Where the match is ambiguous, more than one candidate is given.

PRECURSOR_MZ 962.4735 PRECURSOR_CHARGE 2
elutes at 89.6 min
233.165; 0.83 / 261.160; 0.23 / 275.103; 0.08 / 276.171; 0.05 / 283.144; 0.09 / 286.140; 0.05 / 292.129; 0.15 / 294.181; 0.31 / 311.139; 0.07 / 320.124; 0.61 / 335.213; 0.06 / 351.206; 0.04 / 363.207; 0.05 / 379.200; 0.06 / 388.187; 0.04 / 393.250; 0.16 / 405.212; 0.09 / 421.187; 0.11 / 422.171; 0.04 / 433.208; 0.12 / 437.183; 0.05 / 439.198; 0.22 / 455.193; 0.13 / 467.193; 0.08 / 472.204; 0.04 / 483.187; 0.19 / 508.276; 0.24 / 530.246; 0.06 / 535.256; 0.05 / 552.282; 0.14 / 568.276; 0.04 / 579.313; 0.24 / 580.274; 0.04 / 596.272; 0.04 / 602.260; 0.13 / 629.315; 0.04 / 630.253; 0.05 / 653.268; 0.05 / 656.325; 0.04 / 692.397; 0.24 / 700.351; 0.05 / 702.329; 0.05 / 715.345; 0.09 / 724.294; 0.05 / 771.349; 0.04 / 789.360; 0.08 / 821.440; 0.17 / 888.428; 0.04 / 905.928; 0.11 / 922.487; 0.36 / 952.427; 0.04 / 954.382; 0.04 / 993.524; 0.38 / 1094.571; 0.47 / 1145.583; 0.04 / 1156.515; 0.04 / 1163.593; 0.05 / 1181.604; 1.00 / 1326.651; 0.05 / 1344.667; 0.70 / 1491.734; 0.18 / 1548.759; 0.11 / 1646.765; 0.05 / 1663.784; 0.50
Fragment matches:
  294.181 y2 +FK
  393.250 y3 +V
  508.276 y4 +D
  579.313 y5 +A
  692.397 y6 +L
  821.440 y7 +E
  922.487 y8 +T
  993.524 y9 +A
  1094.571 y10 +T
  1181.604 y11 +S
  1344.667 y12 +Y
  1491.734 y13 +F
  1548.759 y14 +G
  1663.784 y15 +N[Deamidated]
  905.928 y16++ +F
  261.160 b2 +IF
  433.208 b4 +N[Deamidated]G
  580.274 b5 +F
  276.171 y2-H2O
  1163.593 y11-H2O
  1326.651 y12-H2O
  1646.765 y15-NH3
  233.165 a2
  405.212 a4
  552.282 a5
  283.144 internal FY-CO
  286.140 internal ADV
  311.139 internal FY
  320.124 internal FN[Deamidated]G
  455.193 internal GFYS
  467.193 internal FN[Deamidated]GF
  483.187 internal N[Deamidated]GFY
Suggested sequence: IFN[Deamidated]GFYSTATELADVFK
Conf.: 0.99
Chemical formula: C91H130N18O28; Mass error: +1.2 ppm; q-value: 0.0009; Neutral mass: 1922.932 Da; Order not fixed by the main ion series: F16-K17

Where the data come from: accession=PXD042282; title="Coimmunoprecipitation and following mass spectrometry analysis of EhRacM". The sample material stems from Entamoeba histolytica HM-1:IMSS. The sample: strain: HM-1:IMSS; material: trophozoites; genotype: HA-EhRacM overexpression; treatment: DSP crosslinking; medium: BIS medium; extract: anti-HA co-immunoprecipitation eluate. Cleaved with trypsin. These spectra were measured on Orbitrap Fusion Lumos.